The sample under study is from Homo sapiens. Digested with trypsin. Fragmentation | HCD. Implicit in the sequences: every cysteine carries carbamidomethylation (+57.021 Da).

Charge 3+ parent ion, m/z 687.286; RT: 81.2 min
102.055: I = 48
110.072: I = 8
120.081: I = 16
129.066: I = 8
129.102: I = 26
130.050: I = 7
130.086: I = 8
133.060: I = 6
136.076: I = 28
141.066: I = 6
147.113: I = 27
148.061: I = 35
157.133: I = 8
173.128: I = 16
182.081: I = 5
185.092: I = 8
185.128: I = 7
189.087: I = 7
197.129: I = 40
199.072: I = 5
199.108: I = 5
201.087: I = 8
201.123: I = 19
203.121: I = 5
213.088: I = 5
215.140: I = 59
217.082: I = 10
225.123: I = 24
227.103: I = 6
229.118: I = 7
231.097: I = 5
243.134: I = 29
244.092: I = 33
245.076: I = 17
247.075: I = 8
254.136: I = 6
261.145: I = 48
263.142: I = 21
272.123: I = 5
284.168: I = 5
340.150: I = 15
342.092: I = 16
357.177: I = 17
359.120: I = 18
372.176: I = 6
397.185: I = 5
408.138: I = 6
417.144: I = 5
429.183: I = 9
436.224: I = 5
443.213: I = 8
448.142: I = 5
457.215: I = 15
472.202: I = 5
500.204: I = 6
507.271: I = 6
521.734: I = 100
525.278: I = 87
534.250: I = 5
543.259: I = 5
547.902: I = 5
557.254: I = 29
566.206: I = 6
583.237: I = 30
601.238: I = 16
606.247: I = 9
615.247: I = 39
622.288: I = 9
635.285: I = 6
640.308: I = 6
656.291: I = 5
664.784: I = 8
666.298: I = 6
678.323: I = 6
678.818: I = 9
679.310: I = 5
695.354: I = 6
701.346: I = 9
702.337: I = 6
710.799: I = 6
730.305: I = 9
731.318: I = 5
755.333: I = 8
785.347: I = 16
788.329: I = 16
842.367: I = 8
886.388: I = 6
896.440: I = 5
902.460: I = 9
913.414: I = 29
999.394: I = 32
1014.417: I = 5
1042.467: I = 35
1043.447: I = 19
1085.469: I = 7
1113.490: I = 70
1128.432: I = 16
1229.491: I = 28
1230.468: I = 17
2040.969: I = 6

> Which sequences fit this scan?
ELDQDMVTEDEDDPGSHK
Certainty: 0.99

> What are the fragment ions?
102.06 -> a1, 110.07 -> immonium H, 129.10 -> y1-H2O, 130.09 -> y1-NH3, 147.11 -> y1, 215.14 -> a2, 225.12 -> b2-H2O, 243.13 -> b2, 254.14 -> y5-H2O++, 263.14 -> y5++, 284.17 -> y2, 340.15 -> b3-H2O, 357.18 -> internal LDQ, 359.12 -> internal DQD, 472.20 -> internal LDQD, 500.20 -> y9++, 507.27 -> y5-H2O, 525.28 -> y5, 583.24 -> b5-H2O, 601.24 -> b5, 606.25 -> y11-H2O++, 615.25 -> y11++, 622.29 -> y6-H2O, 640.31 -> y6, 664.78 -> y12++, 730.31 -> y13++, 755.33 -> y7, 999.39 -> y9, 1043.45 -> b9-H2O, 1128.43 -> y10, 1229.49 -> y11

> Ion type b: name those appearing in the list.
b2 and b5.